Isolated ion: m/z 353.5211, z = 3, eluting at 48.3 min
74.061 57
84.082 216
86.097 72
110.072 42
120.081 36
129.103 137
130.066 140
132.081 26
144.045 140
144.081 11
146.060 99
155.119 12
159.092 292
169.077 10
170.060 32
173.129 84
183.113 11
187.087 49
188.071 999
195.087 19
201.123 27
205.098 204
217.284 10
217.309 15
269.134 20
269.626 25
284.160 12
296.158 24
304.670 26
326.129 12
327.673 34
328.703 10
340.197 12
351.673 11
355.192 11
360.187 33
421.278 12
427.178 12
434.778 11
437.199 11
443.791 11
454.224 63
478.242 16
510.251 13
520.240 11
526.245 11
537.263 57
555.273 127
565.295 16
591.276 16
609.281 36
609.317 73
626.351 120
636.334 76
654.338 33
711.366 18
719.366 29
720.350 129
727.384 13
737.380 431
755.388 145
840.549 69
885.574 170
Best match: KMGHTVTVW (99%)
Formula: C48H75N13O12S
Monoisotopic mass: 1057.5379 Da
Explained intensity: 41%
Bond coverage: 5 of 8
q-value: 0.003
Species: Homo sapiens
Observed mass: 1057.541 Da
What each peak is:
74.061: T immonium
84.082: K-NH3 immonium
110.072: H immonium
159.092: W immonium
187.087: y1-H2O
205.098: y1
269.134: b5-H2O²⁺
269.626: b5-NH3²⁺
326.129: internal MGH
327.673: b6²⁺
427.178: internal MGHT
437.199: b4-NH3
454.224: b4
537.263: b5-H2O
555.273: b5
636.334: b6-H2O
654.338: b6
737.380: b7-H2O
755.388: b7

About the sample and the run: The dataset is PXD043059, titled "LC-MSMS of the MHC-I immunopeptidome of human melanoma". The sample under study is from Homo sapiens. Sample details: extract: MHC class I immunoprecipitated peptides. Proteolytic digestion was not part of the sample preparation. What were the spectra measured on? orbitrap.